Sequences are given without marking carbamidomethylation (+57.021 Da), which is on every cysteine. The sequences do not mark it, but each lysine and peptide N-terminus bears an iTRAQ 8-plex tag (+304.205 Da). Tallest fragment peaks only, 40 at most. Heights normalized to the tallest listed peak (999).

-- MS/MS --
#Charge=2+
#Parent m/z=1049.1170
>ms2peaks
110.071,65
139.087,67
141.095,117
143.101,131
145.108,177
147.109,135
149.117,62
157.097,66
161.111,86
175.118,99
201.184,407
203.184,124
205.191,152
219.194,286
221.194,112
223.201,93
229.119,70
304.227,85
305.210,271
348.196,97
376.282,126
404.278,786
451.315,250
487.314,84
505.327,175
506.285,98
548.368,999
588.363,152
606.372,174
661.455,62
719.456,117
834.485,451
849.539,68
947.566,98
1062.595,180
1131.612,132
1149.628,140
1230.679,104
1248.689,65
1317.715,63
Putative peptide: VTTLN[+0.9840]LDSVSTLPK, almost certain, 99%
Molecular formula: C79[13C]14H161N21[15N]2O30
Calculated monoisotopic mass: 2096.2190 Da
Precursor error: +0.2 ppm
Share of listed intensity explained: 65%
Bonds covered: 12 of 13
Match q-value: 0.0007
Source protein: asparagine--tRNA ligase (PTTT1_LOCUS23191, A0A8J9T5V9)
Protein's organism: Phaeodactylum tricornutum
Observed mass: 2096.219 Da
Labelled peaks: y2 (548.368); b1 (404.278); b5 (834.485); intact tag (305.210); y1 (451.315); b7 (1062.595); b2 (505.327); b3 (606.372); b3-H2O (588.363); b8 (1149.628); b8-H2O (1131.612); a1 (376.282); b4 (719.456); b9-H2O (1230.679); b6 (947.566); b2-H2O (487.314); int(LN[+0.9840]) (229.119); y5 (849.539); b9 (1248.689); b10-H2O (1317.715); y3 (661.455)

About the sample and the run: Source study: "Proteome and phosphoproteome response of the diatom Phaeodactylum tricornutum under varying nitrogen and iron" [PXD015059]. The origin of the sample is Phaeodactylum tricornutum. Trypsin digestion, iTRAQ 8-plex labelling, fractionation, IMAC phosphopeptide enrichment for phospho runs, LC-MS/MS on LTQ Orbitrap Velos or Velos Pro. Conditions of this sample: material: cells. The protease here was trypsin. Run on LTQ Orbitrap Velos.